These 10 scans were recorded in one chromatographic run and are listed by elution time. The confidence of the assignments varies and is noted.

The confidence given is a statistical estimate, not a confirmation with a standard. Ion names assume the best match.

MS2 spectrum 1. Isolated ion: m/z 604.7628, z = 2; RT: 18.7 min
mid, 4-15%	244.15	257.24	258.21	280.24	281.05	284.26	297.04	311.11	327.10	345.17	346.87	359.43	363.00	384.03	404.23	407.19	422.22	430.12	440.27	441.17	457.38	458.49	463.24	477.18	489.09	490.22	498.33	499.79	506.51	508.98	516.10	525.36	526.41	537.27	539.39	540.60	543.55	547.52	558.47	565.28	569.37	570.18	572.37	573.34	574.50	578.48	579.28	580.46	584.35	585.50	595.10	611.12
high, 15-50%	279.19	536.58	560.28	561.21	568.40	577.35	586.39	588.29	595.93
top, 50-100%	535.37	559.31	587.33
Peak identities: nothing assigned
Likeliest peptide: no peptide assigned

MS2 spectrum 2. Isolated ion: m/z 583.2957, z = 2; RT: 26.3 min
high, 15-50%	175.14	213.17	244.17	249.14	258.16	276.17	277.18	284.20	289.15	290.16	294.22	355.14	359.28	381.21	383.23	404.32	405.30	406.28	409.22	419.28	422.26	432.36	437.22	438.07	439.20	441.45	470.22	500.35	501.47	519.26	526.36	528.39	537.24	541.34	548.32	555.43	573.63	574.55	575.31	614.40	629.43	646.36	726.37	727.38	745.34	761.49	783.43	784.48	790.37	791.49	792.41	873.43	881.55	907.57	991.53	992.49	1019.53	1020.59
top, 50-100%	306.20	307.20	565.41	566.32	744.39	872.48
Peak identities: [(294.22, "y2+ +FK"), (422.26, "y3+ +Q"), (537.24, "y4+ +D"), (500.35, "b4+"), (629.43, "b5+ +E"), (744.39, "b6+ +D"), (872.48, "b7+ +Q"), (1019.53, "b8+ +F"), (276.17, "y2-H2O+"), (277.18, "y2-NH3+"), (404.32, "y3-H2O+"), (519.26, "y4-H2O+"), (726.37, "b6-H2O+"), (727.38, "b6-NH3+"), (258.16, "a2+"), (359.28, "a3+"), (991.53, "y8-H2O+ or a8+"), (574.55, "p-H2O++"), (745.34, "b6+ isotope"), (873.43, "b7+ isotope"), (1020.59, "b8+ isotope")]
Likeliest peptide: RETIEDQFK (confidence 80%)

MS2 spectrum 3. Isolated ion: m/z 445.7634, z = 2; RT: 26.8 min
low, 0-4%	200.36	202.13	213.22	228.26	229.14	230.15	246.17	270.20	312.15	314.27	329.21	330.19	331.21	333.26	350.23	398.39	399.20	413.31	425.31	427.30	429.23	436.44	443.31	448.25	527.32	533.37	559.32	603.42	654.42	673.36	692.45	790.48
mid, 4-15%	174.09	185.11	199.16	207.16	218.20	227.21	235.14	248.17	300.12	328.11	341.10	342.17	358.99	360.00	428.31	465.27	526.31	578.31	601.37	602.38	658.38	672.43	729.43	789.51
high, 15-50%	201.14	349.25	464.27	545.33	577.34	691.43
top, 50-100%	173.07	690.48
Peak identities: [(248.17, "y2+ +TK"), (349.25, "y3+ +T"), (464.27, "y4+ +D"), (577.34, "y5+ +I"), (690.48, "y6+ +I"), (789.51, "y7+ +V"), (201.14, "b2+ +TV"), (314.27, "b3+ +I"), (427.30, "b4+ +I"), (331.21, "y3-H2O+"), (559.32, "y5-H2O+"), (672.43, "y6-H2O+"), (173.07, "a2+"), (350.23, "y3+ isotope"), (465.27, "y4+ isotope"), (578.31, "y5+ isotope"), (691.43, "y6+ isotope"), (790.48, "y7+ isotope")]
Likeliest peptide: TVIIDTTK (confidence 95%)

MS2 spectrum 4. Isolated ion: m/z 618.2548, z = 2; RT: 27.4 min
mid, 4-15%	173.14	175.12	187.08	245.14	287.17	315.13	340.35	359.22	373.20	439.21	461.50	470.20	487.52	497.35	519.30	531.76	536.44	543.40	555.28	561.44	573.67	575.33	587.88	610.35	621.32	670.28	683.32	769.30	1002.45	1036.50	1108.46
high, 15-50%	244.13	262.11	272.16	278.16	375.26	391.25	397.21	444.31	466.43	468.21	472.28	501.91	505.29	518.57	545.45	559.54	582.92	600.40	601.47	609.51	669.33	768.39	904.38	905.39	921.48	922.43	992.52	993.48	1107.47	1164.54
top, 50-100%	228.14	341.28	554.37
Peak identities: nothing assigned
Likeliest peptide: no peptide assigned

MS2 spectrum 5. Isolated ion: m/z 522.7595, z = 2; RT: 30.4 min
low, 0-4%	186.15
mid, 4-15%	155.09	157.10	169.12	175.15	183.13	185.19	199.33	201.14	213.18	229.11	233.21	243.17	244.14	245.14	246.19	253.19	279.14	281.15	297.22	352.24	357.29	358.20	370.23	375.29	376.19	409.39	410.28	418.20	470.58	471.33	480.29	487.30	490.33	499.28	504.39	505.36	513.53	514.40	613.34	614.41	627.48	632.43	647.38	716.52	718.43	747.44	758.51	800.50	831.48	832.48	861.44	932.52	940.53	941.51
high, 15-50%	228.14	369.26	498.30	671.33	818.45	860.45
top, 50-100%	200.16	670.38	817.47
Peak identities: [(175.15, "y1+ +R"), (369.26, "y3+ +PP"), (498.30, "y4+ +E"), (613.34, "y5+ +D"), (670.38, "y6+ +G"), (817.47, "y7+ +F"), (409.39, "y7++"), (228.14, "b2+ +NL"), (375.29, "b3+ +F"), (157.10, "y1-H2O+"), (352.24, "y3-NH3+"), (480.29, "y4-H2O+"), (357.29, "b3-H2O+"), (358.20, "b3-NH3+"), (200.16, "a2+"), (370.23, "y3+ isotope"), (499.28, "y4+ isotope"), (671.33, "y6+ isotope"), (818.45, "y7+ isotope")]
Likeliest peptide: NLFGDEPPR (confidence 95%)

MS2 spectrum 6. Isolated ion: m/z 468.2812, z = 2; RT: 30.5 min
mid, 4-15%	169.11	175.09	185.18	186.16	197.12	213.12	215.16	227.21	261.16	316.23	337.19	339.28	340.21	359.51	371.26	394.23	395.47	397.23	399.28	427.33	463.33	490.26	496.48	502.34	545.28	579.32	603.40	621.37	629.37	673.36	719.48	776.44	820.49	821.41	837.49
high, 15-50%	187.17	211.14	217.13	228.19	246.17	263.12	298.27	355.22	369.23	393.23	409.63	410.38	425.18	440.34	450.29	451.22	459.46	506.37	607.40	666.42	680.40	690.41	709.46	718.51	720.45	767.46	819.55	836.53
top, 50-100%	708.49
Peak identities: [(246.17, "y2+ +VK"), (393.23, "y3+ +F"), (506.37, "y4+ +I"), (607.40, "y5+ +T"), (708.49, "y6+ +T"), (836.53, "y7+ +Q"), (228.19, "b2+ +VQ"), (690.41, "b6+"), (819.55, "y7-NH3+"), (211.14, "b2-NH3+"), (673.36, "b6-NH3+"), (459.46, "p-H2O++"), (394.23, "y3+ isotope"), (709.46, "y6+ isotope"), (820.49, "y7-NH3+ isotope"), (837.49, "y7+ isotope")]
Likeliest peptide: VQTTIFVK (confidence 95%)

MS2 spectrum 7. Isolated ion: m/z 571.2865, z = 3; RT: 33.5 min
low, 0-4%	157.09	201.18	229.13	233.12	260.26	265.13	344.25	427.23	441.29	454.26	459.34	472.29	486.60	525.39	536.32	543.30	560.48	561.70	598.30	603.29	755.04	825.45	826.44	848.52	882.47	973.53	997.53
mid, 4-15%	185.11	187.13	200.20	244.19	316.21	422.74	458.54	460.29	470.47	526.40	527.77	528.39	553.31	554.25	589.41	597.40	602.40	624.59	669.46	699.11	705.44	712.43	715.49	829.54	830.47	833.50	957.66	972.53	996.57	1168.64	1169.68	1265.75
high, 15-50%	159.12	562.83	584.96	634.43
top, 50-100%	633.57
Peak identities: [(460.29, "y5+"), (597.40, "y6+ +H"), (825.45, "y8+ +ID"), (972.53, "y9+ +F"), (1168.64, "y11+ +PV"), (584.96, "y11++"), (1265.75, "y12+ +P"), (633.57, "y12++"), (699.11, "y13++ +M"), (187.13, "b2+ +SV"), (316.21, "b3+ +E"), (200.20, "y2-H2O+"), (159.12, "a2+"), (527.77, "y10-NH3++ or y10-H2O++"), (973.53, "y9+ isotope"), (1169.68, "y11+ isotope")]
Likeliest peptide: SVEMPPVFIDHGQGAK (confidence 99%)

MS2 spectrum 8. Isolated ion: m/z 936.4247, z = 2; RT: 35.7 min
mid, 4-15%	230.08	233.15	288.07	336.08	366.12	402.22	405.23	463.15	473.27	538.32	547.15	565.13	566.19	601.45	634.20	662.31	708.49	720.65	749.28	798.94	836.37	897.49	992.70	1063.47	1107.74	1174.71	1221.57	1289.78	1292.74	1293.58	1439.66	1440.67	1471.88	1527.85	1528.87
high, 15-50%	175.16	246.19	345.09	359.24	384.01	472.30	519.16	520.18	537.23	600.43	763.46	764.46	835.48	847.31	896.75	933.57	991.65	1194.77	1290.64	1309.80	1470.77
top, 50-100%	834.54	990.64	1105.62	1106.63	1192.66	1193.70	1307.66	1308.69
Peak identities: nothing assigned
Likeliest peptide: none found

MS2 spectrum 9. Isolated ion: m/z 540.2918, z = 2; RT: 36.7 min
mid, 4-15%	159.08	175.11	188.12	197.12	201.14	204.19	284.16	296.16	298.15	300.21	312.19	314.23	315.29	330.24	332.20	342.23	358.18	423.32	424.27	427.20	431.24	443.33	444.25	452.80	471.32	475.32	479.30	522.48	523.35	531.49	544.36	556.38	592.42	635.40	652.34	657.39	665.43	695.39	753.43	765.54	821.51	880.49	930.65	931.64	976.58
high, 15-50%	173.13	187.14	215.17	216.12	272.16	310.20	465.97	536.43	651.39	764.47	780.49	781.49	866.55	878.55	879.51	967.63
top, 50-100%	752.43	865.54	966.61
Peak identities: [(310.20, "y2+ +YK"), (423.32, "y3+ +L"), (536.43, "y4+ +I"), (665.43, "y5+ +E"), (780.49, "y6+ +D"), (966.61, "y7+ +W"), (300.21, "b2+ +LW"), (544.36, "b4+ +DE"), (657.39, "b5+ +I"), (752.43, "b6-H2O+"), (272.16, "a2+"), (531.49, "p-H2O++"), (159.08, "Imm-W"), (753.43, "b6-H2O+ isotope"), (781.49, "y6+ isotope"), (967.63, "y7+ isotope")]
Likeliest peptide: LWDEILYK (confidence 90%)

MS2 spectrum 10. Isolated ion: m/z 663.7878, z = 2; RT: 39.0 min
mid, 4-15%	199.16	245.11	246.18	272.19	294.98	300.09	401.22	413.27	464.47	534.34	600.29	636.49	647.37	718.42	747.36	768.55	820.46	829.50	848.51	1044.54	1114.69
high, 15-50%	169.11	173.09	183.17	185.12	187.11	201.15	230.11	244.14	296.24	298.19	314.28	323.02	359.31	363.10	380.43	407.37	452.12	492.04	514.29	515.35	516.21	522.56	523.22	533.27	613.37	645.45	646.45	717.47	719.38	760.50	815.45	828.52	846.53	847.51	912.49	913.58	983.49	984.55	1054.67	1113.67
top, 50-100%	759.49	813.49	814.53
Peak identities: nothing assigned
Likeliest peptide: unidentified

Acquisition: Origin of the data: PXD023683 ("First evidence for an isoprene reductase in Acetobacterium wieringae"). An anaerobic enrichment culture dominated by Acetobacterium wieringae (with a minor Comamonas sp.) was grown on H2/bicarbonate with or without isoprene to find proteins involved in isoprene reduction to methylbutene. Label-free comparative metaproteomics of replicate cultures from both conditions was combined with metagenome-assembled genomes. Sample conditions: organism: enrichment culture (Acetobacterium wieringae and Comamonas sp.); material: cells; medium: H2/bicarbonate minimal medium; treatment: no isoprene; time: 10 days. Digestion was done with trypsin. Fragmentation: HCD; instrument: Orbitrap Fusion Lumos. Fragment masses are of low resolution, good to about 0.5 m/z.